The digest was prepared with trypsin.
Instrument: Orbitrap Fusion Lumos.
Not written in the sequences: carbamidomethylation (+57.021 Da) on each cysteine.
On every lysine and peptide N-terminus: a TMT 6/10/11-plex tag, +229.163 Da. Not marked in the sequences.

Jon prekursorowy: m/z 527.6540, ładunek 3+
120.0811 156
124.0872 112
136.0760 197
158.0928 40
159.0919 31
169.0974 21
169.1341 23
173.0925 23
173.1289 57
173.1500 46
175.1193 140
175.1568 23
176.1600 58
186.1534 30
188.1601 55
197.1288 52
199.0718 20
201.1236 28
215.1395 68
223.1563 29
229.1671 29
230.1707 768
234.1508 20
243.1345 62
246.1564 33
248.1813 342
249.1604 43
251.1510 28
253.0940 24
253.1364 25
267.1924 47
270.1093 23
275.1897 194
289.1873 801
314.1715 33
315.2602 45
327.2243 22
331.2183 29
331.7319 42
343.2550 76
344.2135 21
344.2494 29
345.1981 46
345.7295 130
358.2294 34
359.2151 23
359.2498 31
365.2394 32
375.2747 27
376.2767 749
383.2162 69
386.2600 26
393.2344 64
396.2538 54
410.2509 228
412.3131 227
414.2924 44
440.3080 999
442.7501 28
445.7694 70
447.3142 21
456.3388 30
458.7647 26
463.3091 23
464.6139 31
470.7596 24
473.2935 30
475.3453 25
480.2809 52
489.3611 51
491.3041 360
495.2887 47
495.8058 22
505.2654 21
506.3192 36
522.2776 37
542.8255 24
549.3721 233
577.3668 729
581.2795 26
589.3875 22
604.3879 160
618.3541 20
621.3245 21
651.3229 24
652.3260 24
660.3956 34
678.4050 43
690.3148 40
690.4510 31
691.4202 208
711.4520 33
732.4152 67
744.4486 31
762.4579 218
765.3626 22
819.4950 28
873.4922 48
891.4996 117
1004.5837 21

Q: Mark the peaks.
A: 376.28 y1, 491.30 y2, 246.16 y2++, 604.39 y3, 691.42 y4, 762.46 y5, 891.50 y6, 1004.58 y7, 327.22 b1, 440.31 b2, 577.37 b3, 289.19 b3++, 690.45 b4, 345.73 b4++, 819.50 b5, 410.25 b5++, 445.77 b6++, 359.25 y1-NH3, 473.29 y2-H2O, 744.45 y5-H2O, 873.49 y6-H2O, 480.28 b7-H2O++, 412.31 a2, 549.37 a3, 173.13 internal-SL-CO, 201.12 internal-SL, 215.14 internal-LE-CO, 223.16 internal-LH-CO, 243.13 internal-LE, 251.15 internal-LH, 314.17 internal-LEA, 230.17 tag ion

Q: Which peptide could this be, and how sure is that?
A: PLHLEASLDK (very high)